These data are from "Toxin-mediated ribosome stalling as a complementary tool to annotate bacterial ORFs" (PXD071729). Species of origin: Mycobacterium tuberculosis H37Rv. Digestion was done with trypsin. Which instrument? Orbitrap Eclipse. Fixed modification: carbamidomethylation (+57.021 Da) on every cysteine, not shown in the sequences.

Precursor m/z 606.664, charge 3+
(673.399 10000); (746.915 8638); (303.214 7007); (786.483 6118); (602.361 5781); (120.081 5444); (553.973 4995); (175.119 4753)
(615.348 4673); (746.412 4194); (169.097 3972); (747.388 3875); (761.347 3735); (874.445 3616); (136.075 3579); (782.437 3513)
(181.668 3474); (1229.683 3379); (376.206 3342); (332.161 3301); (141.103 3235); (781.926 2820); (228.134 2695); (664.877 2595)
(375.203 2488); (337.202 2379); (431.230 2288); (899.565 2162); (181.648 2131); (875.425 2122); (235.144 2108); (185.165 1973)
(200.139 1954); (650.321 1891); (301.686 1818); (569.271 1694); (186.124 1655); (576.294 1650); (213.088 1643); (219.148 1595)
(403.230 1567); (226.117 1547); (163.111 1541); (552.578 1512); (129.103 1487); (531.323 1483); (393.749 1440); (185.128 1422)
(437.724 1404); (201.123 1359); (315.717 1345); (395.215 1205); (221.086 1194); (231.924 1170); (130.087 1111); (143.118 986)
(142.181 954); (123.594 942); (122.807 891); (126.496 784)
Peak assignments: y1 +R at 175.119 | y2 +K at 303.214 | y4 +LD at 531.323 | y5 +A at 602.361 | y5^2 at 301.686 | y6 +A at 673.399 | y6^2 at 337.202 | y7 +L at 786.483 | y7^2 at 393.749 | y8 +L at 899.565 | y11 +SDQ at 1229.683 | y11^2 at 615.348 | y12^2 +V at 664.877 | y13^2 +Y at 746.412 | y14^2 +A at 781.926 | y15^3 +P at 553.973 | a3 at 228.134 | int(PA-CO) at 141.103 | int(PA) at 169.097 | int(LA) at 185.128 | int(PAY) at 332.161 | int(PAYV) at 431.230 | imm(Y) at 136.075
Peptide candidates:
1) ASPAYVSDQLLAALDKR [0.99]
PTMs: none; Molecular formula: C80H132N22O26; Theoretical neutral mass: 1816.9683 Da; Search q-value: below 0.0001; Protein's organism: Mycobacterium tuberculosis; Neutral mass: 1816.970 Da; Stretches of unproven order: A1-S2, S7-Q9, L14-D15